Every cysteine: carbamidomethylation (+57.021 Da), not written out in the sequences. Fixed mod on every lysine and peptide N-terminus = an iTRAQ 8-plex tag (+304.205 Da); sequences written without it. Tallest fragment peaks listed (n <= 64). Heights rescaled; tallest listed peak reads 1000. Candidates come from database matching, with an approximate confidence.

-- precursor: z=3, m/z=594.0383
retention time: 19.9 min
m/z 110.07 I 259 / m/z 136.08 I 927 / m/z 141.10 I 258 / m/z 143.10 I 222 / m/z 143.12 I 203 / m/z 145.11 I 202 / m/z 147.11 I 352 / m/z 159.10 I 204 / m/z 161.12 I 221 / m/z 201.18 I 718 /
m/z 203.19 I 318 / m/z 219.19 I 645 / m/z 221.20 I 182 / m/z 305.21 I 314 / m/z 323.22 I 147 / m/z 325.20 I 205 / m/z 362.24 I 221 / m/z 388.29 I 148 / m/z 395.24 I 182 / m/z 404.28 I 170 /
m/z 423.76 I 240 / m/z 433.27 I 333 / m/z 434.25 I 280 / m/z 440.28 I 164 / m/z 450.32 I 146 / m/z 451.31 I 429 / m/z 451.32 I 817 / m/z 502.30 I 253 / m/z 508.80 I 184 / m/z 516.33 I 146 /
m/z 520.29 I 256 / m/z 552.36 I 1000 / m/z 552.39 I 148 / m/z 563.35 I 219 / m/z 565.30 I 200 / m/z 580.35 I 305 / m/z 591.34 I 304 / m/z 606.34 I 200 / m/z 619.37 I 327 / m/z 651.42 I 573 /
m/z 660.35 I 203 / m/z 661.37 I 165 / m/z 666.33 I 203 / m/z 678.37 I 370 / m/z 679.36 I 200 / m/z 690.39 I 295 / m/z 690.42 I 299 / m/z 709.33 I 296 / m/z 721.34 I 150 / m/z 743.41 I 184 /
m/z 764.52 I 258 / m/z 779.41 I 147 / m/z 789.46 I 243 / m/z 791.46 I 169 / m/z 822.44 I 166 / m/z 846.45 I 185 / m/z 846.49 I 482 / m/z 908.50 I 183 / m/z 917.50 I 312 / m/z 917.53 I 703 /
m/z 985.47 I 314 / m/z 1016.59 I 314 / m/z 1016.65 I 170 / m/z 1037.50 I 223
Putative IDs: {"QSVAVGAVIVTK": "99%"}
Modified residues: only the fixed ones | Molecular formula: C66[13C]14H142N20[15N]2O22 | Matched intensity: 27% | Cleavages seen: 9 of 11 | Protein: Signal recognition particle 54 kDa protein (Ahy_B05g074560, A0A444YZJ2) | Precursor neutral mass: 1779.093 Da | Residues the ladder does not order: S2-V3, V5-G6
Identified fragments: 451.32 = y1, 552.36 = y2, 651.42 = y3, 764.52 = y4, 433.27 = b1, 619.37 = b3, 690.42 = b4, 846.49 = b6, 917.53 = b7, 1016.59 = b8

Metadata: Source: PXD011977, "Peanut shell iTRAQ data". Sample organism: Arachis hypogaea. enzyme=trypsin. Data acquired on TripleTOF 5600.